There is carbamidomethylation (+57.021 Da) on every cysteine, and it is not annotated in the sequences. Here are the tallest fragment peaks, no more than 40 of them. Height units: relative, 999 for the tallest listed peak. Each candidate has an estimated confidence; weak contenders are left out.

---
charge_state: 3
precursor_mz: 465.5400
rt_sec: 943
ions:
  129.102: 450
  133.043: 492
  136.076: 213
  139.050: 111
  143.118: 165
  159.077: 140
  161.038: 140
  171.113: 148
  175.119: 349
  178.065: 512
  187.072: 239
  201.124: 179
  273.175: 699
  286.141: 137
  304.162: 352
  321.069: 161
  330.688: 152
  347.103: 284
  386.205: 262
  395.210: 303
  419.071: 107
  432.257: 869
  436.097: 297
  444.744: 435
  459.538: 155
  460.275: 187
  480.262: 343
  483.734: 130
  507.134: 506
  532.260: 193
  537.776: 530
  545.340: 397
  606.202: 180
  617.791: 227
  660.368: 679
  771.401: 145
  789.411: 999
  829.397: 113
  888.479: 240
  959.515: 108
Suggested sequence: CCDAVEDIKER
P(correct): 0.99
PTMs: only the fixed ones
Molecular formula: C54H91N17O22S2
Calculated monoisotopic mass: 1393.5966 Da
Intensity explained: 81%
Neutral mass: 1393.598 Da
What each peak is:
- 133.043: a1
- 143.118: int AV-CO
- 159.077: int DA-CO
- 171.113: int AV
- 175.119: y1
- 187.072: int DA
- 273.175: y4++
- 286.141: int DAV
- 304.162: y2
- 321.069: b2
- 330.688: y5++
- 347.103: int CDA
- 386.205: y6-H2O++
- 395.210: y6++
- 432.257: y3
- 436.097: b3
- 444.744: y7++
- 459.538: parent-H2O+++
- 480.262: y8++
- 507.134: b4
- 537.776: y9++
- 545.340: y4
- 606.202: b5
- 617.791: y10++
- 660.368: y5
- 771.401: y6-H2O
- 789.411: y6
- 888.479: y7
- 959.515: y8

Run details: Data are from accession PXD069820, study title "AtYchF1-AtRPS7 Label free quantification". Organism: Arabidopsis thaliana. Proteins were digested with trypsin. The peptide ions were fragmented by HCD; the mass spectrometer was Orbitrap Fusion Lumos.